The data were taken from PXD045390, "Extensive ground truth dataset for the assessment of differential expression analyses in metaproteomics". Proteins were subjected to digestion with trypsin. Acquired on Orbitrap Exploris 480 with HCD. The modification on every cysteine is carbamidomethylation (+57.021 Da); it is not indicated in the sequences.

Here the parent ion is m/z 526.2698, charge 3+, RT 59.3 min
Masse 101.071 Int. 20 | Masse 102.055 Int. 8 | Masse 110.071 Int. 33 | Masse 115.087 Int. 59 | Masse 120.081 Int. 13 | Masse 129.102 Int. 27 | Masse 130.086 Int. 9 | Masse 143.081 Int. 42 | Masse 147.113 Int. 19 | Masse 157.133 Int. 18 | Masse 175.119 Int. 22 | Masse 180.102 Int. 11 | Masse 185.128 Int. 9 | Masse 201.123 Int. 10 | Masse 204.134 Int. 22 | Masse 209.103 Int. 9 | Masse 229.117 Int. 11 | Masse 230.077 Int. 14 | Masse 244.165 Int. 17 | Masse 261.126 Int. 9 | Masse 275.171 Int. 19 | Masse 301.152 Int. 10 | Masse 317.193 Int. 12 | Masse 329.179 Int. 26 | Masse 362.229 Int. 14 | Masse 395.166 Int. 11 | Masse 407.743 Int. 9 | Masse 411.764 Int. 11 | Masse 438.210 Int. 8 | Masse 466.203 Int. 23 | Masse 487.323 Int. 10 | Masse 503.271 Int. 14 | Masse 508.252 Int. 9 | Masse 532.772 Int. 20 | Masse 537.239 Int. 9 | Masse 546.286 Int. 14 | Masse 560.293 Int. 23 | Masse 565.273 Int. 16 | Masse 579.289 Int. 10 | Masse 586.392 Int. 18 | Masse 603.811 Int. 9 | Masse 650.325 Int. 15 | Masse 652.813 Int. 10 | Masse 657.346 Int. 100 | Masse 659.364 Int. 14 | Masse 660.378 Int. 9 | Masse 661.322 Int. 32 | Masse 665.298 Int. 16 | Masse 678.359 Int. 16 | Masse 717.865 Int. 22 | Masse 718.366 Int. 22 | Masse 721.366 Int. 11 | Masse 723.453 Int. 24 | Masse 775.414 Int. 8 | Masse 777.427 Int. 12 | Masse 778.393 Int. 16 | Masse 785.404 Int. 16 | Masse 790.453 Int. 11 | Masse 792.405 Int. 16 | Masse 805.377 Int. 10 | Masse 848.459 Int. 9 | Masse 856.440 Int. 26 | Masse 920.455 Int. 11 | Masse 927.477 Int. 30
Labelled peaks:
175.119: y1 +R
317.193: y3 +AA
503.271: y4 +W
560.293: y5 +G
657.346: y6 +P
329.179: y6 2+
785.404: y7 +Q
856.440: y8 +A
927.477: y9 +A
532.772: y10 2+ +H
603.811: y12 2+ +AA
661.322: y13 2+ +D
717.865: y14 2+ +I
143.081: b2 +AA
650.325: b7
721.366: b8 +A
792.405: b9 +A
920.455: b10 +Q
652.813: y13-NH3 2+
115.087: a2
157.133: AI-CO internal
185.128: AI internal
201.123: ID-CO internal
209.103: AH internal
229.117: ID internal
395.166: DAAH internal
101.071: Q immonium
110.071: H immonium
718.366: y14 2+ isotope
Match: AAIDAAHAAQPGWAAR
Match probability: 99%
Modified residues: none
Matched intensity: 58%
Bond coverage: 12 of 15
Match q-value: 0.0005
Observed mass: 1575.788 Da
Residues the ladder does not order: none